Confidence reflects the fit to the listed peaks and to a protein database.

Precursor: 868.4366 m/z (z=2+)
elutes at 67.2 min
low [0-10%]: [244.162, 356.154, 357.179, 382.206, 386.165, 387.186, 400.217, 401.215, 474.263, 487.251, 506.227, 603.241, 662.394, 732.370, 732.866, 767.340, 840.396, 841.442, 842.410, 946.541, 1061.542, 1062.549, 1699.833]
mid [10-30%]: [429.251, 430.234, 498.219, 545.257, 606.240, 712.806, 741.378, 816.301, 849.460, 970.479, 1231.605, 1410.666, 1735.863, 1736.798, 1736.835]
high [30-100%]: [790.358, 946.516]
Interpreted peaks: 849.460 [y7] | 946.516 [y8 +P] | 1061.542 [y9 +D] | 732.866 [y13^2+] | 400.217 [b4] | 487.251 [b5 +S] | 790.358 [b8 +TSD] | 1231.605 [y11-H2O] | 382.206 [b4-H2O] | 1735.863 [precursor] | 1062.549 [y9 iso1]
Match: IASQSTSDPPPSFVFR
Chance of being right: 90%
Not ruled out: none found
Modified residues: none
Molecular formula: C78H118N20O25
Calculated monoisotopic mass: 1734.8577 Da
Precursor error: +0.5 ppm
Intensity explained: 43%
Protein match: ADP-ribosylation factor guanine nucleotide-exchange factor sec71 (sec71, Q9UT02)
Location: 555-570
Order not fixed by the main ion series: I1-S3, T6-S7, P10-R16
Likely interfering peptide: STMSVNFETPVNADPK (2+), giving 506.227 [b5] | 767.340 [b7] | 841.442 [y8] | 970.479 [y9]

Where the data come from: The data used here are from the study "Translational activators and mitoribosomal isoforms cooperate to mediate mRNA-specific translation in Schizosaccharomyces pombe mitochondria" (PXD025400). Species of origin: Schizosaccharomyces pombe 927. Sample conditions: material: mitochondria; extract: anti-cMyc immunoprecipitate. Enzyme used for proteolysis: trypsin. Run on timsTOF Pro.